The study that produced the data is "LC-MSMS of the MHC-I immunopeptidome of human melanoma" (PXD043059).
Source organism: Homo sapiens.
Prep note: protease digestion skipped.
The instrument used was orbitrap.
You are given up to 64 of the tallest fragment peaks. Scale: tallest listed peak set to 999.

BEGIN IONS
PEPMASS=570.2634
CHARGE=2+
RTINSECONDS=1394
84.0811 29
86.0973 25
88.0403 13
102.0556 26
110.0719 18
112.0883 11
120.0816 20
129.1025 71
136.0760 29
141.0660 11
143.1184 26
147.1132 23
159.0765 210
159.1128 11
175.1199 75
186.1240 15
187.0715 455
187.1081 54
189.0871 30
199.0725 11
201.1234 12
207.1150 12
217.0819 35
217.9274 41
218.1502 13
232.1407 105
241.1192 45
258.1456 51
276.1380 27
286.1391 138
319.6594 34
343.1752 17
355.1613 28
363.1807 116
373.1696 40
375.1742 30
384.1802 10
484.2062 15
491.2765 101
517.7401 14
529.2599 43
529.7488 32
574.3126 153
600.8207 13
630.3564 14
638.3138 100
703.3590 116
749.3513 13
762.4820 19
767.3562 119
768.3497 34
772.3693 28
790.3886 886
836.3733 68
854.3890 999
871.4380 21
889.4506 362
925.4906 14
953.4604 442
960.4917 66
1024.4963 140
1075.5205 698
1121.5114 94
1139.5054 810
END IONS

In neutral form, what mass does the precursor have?
Neutral mass = 2 × (m/z − 1.00728) = 1138.512 Da.

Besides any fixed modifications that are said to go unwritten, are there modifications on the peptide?
Reportable modification: yes; oxidation on M6.

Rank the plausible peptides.
DAVSEM[+15.9949]KMGR - almost certain

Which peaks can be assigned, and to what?
y7	854.39
y7-CH4SO	790.39
b2	187.07
y8	953.46
a2	159.08
y5-CH4SO	574.31
y9	1024.50
b3	286.14
y6	767.36
y6-CH4SO	703.36
y3	363.18
y2	232.14
y4	491.28
y5	638.31
y1	175.12
y7-H2O	836.37
y9-CH4SO	960.49
internal VS	187.11
a3	258.15
b4	373.17
internal SE	217.08
y5^2	319.66
internal SE-CO	189.09
y6-H2O^2	375.17
imm. K-NH3	84.08
b4-H2O	355.16
internal M[+15.9949]K	276.14
imm. E	102.06
b5-H2O	484.21
a1	88.04
y6-H2O	749.35
internal VS-CO	159.11
imm. R-NH3	112.09
internal SE-H2O	199.07
y6^2	384.18

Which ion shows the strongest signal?
The peak at m/z 854.3890 belongs to y7, i.e. the last 7 residues (SEMKMGR), charge 1+.

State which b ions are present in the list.
b2, b3 and b4.

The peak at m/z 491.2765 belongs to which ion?
For m/z 491.2765, the assignment is y4: the last 4 residues (KMGR), charge 1+.